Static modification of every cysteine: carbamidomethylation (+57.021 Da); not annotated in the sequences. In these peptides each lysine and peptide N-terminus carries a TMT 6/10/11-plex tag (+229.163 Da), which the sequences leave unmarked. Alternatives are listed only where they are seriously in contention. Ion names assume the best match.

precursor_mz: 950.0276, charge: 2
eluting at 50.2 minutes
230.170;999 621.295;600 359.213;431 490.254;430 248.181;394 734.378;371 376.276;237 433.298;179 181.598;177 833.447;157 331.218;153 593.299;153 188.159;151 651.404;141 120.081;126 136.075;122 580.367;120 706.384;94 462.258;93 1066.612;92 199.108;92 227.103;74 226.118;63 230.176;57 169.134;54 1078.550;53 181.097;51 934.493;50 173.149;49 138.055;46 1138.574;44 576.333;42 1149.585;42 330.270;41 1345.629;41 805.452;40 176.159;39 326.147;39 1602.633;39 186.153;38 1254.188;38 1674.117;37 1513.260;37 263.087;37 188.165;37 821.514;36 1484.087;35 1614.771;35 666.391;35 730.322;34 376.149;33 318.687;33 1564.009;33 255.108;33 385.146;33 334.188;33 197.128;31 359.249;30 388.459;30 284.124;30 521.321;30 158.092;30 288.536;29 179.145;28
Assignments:
* 230.170 = whole tag
* 621.295 = b3
* 359.213 = b1
* 490.254 = b2
* 734.378 = b4
* 376.276 = y1
* 433.298 = y2
* 833.447 = b5
* 331.218 = a1
* 593.299 = a3
* 651.404 = y4
* 120.081 = F immonium
* 580.367 = y3
* 706.384 = a4
* 462.258 = a2
* 1066.612 = y9
* 1078.550 = b8
* 934.493 = b6
* 1149.585 = b9
* 805.452 = a5
* 263.087 = internal MM
* 821.514 = y6
* 359.249 = y1-NH3
Best hit: EMMLVTSGAVAFGK
Assignment confidence: very strong, 99%
Next best: n/a
PTMs: only the fixed ones
Molecular formula: C79[13C]8H145N17[15N]2O23S2
Mass error: -0.3 ppm
Bond coverage: 12 of 13
Source protein: Delta-1-pyrroline-5-carboxylate synthase (Aldh18a1, A0A8I6AAN3)
Protein positions: 111-124
Taxon: Rattus norvegicus
Observed mass: 1898.041 Da

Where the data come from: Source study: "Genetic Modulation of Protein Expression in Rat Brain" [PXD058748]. The sample comes from Rattus norvegicus. Sample conditions: material: whole brain. Protein cleavage by trypsin. Spectra were recorded on Orbitrap Fusion using HCD fragmentation.